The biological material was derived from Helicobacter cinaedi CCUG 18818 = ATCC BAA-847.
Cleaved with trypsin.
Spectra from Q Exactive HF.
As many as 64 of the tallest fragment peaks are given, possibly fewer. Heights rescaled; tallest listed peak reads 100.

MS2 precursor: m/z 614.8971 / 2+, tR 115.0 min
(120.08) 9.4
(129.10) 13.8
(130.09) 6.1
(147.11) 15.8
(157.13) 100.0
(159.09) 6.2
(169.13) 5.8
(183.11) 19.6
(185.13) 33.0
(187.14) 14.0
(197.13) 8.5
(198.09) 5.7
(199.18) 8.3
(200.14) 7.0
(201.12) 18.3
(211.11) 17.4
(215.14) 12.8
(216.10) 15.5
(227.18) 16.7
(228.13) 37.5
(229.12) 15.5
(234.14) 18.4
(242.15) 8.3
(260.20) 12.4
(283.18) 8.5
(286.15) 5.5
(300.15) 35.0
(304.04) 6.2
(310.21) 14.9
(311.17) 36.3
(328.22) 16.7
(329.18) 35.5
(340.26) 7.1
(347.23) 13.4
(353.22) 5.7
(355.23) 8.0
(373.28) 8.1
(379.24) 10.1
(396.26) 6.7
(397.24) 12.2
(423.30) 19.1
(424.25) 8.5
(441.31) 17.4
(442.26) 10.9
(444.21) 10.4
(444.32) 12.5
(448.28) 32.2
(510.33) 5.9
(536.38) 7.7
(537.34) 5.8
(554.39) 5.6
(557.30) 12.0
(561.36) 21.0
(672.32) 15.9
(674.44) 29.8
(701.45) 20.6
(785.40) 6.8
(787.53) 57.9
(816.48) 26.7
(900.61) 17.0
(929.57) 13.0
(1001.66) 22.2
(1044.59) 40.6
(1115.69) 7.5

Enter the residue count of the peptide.
A total of 11 residues.

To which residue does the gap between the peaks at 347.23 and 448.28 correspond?
The gap is 101.05, which matches threonine (T), residue mass 101.05.

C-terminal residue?
K, that is, lysine.

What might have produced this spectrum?
1. LNTILLITLSK, 0.99

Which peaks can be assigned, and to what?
{"y1+": 147.11, "y2+": 234.14, "y3+": 347.23, "y4+": 448.28, "y5+": 561.36, "y6+": 674.44, "y7+": 787.53, "y8+": 900.61, "y9+": 1001.66, "y10+": 1115.69, "b2+": 228.13, "b3+": 329.18, "b4+": 442.26, "y1-H2O+": 129.10, "y1-NH3+": 130.09, "b2-NH3+": 211.11, "b3-H2O+": 311.17, "b4-H2O+": 424.25, "b5-H2O+": 537.34, "a2+": 200.14, "TIL-H2O internal": 310.21, "TIL internal": 328.22, "ILL internal": 340.26, "TILL internal": 441.31}